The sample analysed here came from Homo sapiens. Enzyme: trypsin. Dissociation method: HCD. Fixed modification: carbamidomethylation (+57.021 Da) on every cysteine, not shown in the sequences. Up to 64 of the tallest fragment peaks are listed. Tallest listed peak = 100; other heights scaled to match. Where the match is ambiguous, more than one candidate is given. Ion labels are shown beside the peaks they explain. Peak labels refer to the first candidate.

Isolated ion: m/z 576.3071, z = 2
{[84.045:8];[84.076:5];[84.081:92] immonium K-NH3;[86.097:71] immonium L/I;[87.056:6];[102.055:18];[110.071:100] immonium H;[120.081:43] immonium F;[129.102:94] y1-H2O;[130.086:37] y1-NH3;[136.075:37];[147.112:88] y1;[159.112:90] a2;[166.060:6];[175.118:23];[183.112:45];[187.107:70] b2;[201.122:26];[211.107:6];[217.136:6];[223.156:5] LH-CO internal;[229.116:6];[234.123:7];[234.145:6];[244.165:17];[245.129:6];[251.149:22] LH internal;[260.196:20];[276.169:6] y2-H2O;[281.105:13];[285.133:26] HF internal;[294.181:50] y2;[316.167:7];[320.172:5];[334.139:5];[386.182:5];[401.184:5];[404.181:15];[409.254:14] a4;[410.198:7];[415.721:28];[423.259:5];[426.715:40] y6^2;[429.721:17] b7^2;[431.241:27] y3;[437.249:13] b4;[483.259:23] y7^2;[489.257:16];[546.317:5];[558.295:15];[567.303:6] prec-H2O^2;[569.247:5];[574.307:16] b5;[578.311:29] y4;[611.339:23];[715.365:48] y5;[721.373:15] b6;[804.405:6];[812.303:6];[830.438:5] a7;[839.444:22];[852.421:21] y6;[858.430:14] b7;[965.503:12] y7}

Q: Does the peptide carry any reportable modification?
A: No.

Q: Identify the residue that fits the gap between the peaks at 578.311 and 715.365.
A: Peak-to-peak difference 137.054; matches histidine (H), residue mass 137.059.

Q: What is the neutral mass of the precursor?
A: Applying (m/z − 1.00728) × 2 yields 1150.600 Da.

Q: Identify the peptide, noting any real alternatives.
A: SVLHHFHFK [99%]

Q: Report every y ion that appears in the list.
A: y1, y2, y3, y4, y5, y6 and y7.

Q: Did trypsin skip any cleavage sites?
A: The peptide contains none.

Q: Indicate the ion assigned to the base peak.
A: The peak at m/z 110.071 comes from immonium H, that is, the immonium ion of histidine.

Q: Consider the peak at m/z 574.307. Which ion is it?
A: m/z 574.307, ion b5, the first 5 residues (SVLHH), charge 1+.